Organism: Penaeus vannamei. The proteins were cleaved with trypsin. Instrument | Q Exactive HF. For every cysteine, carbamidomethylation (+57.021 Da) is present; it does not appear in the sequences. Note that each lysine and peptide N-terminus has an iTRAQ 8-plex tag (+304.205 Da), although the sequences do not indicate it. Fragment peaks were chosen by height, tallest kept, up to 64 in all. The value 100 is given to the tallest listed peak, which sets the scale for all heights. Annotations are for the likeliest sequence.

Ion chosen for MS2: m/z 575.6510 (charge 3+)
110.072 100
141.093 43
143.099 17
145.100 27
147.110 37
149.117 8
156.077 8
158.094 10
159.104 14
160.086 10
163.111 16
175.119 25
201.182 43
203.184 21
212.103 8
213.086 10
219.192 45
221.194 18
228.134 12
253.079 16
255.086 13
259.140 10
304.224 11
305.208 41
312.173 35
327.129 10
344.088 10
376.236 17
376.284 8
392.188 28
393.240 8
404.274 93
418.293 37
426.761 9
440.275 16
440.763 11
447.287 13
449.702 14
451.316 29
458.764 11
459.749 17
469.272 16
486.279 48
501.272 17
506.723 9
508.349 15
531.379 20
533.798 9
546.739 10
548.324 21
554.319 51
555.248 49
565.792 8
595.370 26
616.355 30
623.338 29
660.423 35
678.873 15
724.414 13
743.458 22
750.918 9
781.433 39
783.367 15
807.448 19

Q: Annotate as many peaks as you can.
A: {"y1+ +K": 451.316, "y3+ +SG": 595.370, "y4+ +E": 724.414, "y5+ +G": 781.433, "y6++ +H": 459.749, "b1+ +L": 418.293, "b2+ +L": 531.379, "b3+ +E": 660.423, "b6++ +M[+15.9949]HG": 501.272, "b7++ +E": 565.792, "b4-CH4SO+": 743.458, "prec-CH4SO+++": 554.319, "immonium H": 110.072}

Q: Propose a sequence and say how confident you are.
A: LLEM[+15.9949]HGESGK
Assignment confidence: 99%
Close rivals: n/a

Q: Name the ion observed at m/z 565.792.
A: The peak at m/z 565.792 is assigned to b7++, which represents the first 7 residues (LLEMHGE), charge 2+.

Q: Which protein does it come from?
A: Small ribosomal subunit protein eS1 (C7M84_002597, A0A3R7MJX1), residues 231 to 240.